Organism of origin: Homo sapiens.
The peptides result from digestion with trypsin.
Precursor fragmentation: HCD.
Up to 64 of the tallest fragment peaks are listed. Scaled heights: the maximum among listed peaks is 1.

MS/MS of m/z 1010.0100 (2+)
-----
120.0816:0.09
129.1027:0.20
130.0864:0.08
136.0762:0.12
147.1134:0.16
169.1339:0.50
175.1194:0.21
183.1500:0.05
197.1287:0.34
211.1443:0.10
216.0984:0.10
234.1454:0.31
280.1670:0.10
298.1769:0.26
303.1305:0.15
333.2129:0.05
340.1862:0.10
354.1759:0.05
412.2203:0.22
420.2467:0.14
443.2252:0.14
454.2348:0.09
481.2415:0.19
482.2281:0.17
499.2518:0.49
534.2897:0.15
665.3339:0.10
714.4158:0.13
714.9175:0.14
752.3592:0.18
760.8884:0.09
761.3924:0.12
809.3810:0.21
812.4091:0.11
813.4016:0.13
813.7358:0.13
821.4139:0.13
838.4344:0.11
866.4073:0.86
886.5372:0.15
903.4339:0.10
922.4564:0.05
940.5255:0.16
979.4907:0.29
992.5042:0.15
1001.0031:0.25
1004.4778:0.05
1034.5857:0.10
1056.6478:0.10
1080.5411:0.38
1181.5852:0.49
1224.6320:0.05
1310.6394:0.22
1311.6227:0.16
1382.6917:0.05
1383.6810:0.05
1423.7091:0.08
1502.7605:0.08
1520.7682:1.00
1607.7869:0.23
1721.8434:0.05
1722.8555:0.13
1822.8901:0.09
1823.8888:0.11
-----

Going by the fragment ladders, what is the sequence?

The uncharged mass of the precursor at m/z 1010.0100 (2+) is 2018.005 Da.

Stepping through the y ions from the C-terminus, beginning from water plus a proton (19.018):
y1 147.1134: +128.0956 = K
y2 234.1454: +87.0320 = S
y3 333.2129: +99.0675 = V
y4 420.2467: +87.0338 = S
y5 534.2897: +114.0430 = N
y6 665.3339: +131.0442 = M
y7 752.3592: +87.0253 = S
y8 809.3810: +57.0218 = G
y9 866.4073: +57.0263 = G
y10 979.4907: +113.0834 = L/I
y11 1080.5411: +101.0504 = T
y12 1181.5852: +101.0441 = T
y13 1310.6394: +129.0542 = E
y14 1423.7091: +113.0697 = L/I
y15 1520.7682: +97.0591 = P
y16 1607.7869: +87.0187 = S
y17 1721.8434: +114.0565 = N
y18 1822.8901: +101.0467 = T
Between the last y ion and the whole peptide (MH+): 196.12 = possibly P + V

Take a proton (1.007) as the start and read the b series from the N-terminus:
b2 197.1287: +196.1214 = possibly P + V
b3 298.1769: +101.0482 = T
b4 412.2203: +114.0434 = N
b5 499.2518: +87.0315 = S
b? 838.4344: +339.1826 = an unread stretch

Sequence with mass gaps: [196.1214 Da]TNSPLETTLGGSMNSVSK. Mass does not tell L from I, so L stands for either.

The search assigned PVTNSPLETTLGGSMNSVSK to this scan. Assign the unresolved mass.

Gap 196.1214 -> PV (196.121)
The peptide's calculated mass is 2017.999 Da.

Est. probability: 99%
Interpreted peaks:
129.1027: y1-H2O+
130.0864: y1-NH3+
147.1134: y1+
169.1339: a2+
183.1500: internal PL-CO
197.1287: b2+
211.1443: internal PL
216.0984: internal TN
234.1454: y2+
280.1670: b3-H2O+
298.1769: b3+
303.1305: internal TNS
333.2129: y3+
340.1862: internal PLE
412.2203: b4+
420.2467: y4+
481.2415: b5-H2O+
482.2281: b5-NH3+
499.2518: b5+
534.2897: y5+
665.3339: y6+
752.3592: y7+
760.8884: y15++
761.3924: y15++ isotope
809.3810: y8+
821.4139: b8-NH3+
838.4344: b8+
866.4073: y9+
903.4339: y18-NH3++
922.4564: b9-NH3+
979.4907: y10+
1001.0031: parent-H2O++
1080.5411: y11+
1181.5852: y12+
1310.6394: y13+
1423.7091: y14+
1502.7605: y15-H2O+
1520.7682: y15+
1607.7869: y16+
1721.8434: y17+
1822.8901: y18+
1823.8888: y18+ isotope